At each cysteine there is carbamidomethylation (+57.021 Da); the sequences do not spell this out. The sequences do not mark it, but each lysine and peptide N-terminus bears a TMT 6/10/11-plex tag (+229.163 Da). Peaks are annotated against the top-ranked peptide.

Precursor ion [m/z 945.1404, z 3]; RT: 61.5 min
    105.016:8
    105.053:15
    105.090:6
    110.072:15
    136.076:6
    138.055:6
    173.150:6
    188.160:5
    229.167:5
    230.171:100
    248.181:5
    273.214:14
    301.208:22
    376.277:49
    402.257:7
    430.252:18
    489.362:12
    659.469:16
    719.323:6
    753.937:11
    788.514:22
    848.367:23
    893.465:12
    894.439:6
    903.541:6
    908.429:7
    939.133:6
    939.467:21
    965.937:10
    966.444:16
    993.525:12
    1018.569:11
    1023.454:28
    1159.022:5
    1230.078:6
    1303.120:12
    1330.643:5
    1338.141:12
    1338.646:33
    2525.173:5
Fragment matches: 376.277 [y1] | 489.362 [y2] | 659.469 [y4] | 788.514 [y5] | 903.541 [y6] | 1018.569 [y7] | 753.937 [y9++] | 993.525 [y13++] | 301.208 [b1] | 430.252 [b2] | 719.323 [b4] | 848.367 [b5] | 908.429 [b11++] | 965.937 [b12++] | 1023.454 [b13++] | 273.214 [a1] | 402.257 [a2] | 939.133 [precursor-H2O+++] | 939.467 [precursor-NH3+++] | 136.076 [imm Y] | 230.171 [tag ion] | 966.444 [b12++ isotope]
Suggested sequence: AECEEYCGVMKDDEGLLK (0.99)
PTMs: only the fixed ones | Intensity explained: 72% | Cleavages seen: 11 of 17 | Protein: Protein AMBP (ambp, I3J7Q1) | Observed mass: 2832.399 Da | Residues whose order the peaks leave open: C3-E4, Y6-V9, M10-K11, G15-L16

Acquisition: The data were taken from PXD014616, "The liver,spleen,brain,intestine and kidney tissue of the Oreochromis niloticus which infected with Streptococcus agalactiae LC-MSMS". The sample was taken from Oreochromis niloticus niloticus. Recorded for this sample: fraction: 5. The enzyme used for digestion was trypsin. These are HCD spectra acquired on Q Exactive.